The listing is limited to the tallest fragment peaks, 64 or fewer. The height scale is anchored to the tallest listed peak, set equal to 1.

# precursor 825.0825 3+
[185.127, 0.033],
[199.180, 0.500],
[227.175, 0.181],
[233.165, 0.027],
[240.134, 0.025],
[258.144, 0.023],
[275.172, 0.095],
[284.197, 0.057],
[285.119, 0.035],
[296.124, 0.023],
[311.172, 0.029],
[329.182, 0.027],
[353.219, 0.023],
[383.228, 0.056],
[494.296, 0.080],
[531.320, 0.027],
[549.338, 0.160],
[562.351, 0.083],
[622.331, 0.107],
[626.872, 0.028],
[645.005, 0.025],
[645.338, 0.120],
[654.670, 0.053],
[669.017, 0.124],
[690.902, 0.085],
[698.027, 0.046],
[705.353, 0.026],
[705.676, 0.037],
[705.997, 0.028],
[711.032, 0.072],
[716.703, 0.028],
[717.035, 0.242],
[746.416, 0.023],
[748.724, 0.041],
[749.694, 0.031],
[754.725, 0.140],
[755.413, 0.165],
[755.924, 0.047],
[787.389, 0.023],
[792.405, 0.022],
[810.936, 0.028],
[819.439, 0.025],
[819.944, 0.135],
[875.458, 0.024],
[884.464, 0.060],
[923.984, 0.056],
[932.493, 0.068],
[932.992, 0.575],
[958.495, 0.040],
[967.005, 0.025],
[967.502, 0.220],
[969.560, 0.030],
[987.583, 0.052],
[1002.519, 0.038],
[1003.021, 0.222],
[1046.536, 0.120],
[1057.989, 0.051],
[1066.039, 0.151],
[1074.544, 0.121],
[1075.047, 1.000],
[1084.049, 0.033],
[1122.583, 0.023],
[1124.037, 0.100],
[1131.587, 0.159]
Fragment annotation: 185.13: y1 +R[Label:13C(6)15N(4)] | 383.23: y3 +PT | 549.34: y4 +R[Label:13C(6)15N(4)] | 275.17: y4^2 | 987.58: y8 | 494.30: y8^2 | 562.35: y9^2 +K[Label:13C(6)15N(2)] | 626.87: y10^2 +E | 690.90: y11^2 +Q | 819.94: y13^2 +EE | 884.46: y14^2 +E | 932.99: y15^2 +P | 1124.04: y19^2 | 749.69: y19^3 | 787.39: y20^3 +L | 227.18: b2 +IL | 284.20: b3 +G | 531.32: y4-H2O | 746.42: y12-H2O^2 | 810.94: y13-H2O^2 | 875.46: y14-H2O^2 | 923.98: y15-H2O^2 | 967.50: y16-H3PO4^2 | 1003.02: y17-H3PO4^2 | 1046.54: y18-H3PO4^2 | 1075.05: y19-H3PO4^2 | 1131.59: y20-H3PO4^2 | 353.22: b4-H2O | 199.18: a2 | 240.13: int. LGS-H2O | 258.14: int. LGS | 329.18: int. LGSA
Sequence: ILGSAS[Phospho]PEEEQEK[Label:13C(6)15N(2)]PILDR[Label:13C(6)15N(4)]PTR[Label:13C(6)15N(4)] (0.99)
Monoisotopic mass: 2472.2256 Da | Error: +0.0 ppm | Backbone bonds with an ion: 13 of 20 | Protein's organism: Homo sapiens | Neutral mass: 2472.226 Da

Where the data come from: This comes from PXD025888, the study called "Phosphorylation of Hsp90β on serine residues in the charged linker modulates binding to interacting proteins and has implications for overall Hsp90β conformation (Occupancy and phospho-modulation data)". The sample analysed here came from Homo sapiens. The peptides were measured on Orbitrap Fusion.